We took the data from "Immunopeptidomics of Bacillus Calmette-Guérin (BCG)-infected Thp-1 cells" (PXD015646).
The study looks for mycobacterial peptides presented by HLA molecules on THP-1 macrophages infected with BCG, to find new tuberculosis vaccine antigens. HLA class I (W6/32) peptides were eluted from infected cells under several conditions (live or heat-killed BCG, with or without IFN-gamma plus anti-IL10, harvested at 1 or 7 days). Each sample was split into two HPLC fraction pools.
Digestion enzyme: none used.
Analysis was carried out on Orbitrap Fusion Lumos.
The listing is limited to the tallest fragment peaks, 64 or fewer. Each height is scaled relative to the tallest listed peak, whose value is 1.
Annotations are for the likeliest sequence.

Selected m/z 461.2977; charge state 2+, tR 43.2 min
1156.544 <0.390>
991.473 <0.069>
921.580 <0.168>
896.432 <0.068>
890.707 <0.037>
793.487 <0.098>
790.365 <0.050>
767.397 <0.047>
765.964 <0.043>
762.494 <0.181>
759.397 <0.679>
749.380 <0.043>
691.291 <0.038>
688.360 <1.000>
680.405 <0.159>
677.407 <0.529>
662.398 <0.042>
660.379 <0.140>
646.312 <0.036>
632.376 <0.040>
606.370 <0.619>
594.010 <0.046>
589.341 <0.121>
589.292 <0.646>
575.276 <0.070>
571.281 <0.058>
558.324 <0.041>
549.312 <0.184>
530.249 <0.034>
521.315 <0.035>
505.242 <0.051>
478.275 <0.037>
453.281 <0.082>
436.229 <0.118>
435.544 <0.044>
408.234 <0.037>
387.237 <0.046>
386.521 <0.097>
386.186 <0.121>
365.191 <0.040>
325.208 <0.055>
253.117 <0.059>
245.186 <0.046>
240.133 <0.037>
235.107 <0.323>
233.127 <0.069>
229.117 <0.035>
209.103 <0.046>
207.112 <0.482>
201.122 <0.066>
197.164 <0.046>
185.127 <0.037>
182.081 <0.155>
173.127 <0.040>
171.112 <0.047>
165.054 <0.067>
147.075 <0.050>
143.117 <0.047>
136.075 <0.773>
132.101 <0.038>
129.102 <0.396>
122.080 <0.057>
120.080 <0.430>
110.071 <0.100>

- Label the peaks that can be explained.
  110.07 immonium H, 132.10 y1, 245.19 y2, 365.19 internal AGVH, 387.24 b8-NH3 2+, 453.28 y4, 589.34 b6-NH3, 606.37 b6, 660.38 b7-NH3, 677.41 b7, 680.41 y7, 793.49 y8, 921.58 precursor

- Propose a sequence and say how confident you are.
  KLAGVHALL (99%)

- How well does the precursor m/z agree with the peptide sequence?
  m/z (calc) = 461.2976; error = +0.1 ppm.

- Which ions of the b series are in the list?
  b6 and b7.